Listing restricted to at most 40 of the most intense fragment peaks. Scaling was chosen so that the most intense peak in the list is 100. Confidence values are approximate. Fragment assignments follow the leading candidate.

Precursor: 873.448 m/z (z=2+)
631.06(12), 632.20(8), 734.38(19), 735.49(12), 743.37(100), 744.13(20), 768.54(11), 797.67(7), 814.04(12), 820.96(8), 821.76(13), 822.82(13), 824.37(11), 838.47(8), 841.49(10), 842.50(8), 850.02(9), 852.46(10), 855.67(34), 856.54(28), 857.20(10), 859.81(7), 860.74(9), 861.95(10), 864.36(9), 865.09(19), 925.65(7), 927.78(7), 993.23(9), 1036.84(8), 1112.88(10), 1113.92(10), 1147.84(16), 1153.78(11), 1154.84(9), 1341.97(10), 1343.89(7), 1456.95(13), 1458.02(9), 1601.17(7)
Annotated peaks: {"734.38": "y6", "735.49": "y6 iso1", "743.37": "y13++", "797.67": "b7", "821.76": "y7", "864.36": "p-H2O++", "925.65": "b8", "1153.78": "y10", "1154.84": "y10 iso1"}
Possible sequences:
#1 FNPFSGFQSPTYILK, 0.90
PTMs: none; Formula: C85H120N18O22; Matched intensity: 34%; Cleavages seen: 5 of 14; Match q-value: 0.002; Precursor neutral mass: 1744.881 Da; Order taken from the database: F1-N2, P3-S5, G6-F7, P10-K15

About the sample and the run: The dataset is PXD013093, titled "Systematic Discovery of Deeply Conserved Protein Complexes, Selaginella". The sample material stems from Selaginella moellendorffii. The sample: run type: fraction series; material: green tissue; extract: native protein extract, size exclusion chromatography; fraction: SEC fraction 05. The peptides come from proteins digested with trypsin. The spectra were recorded on Orbitrap Fusion Lumos. Fragment masses are of low resolution, good to about 0.5 m/z.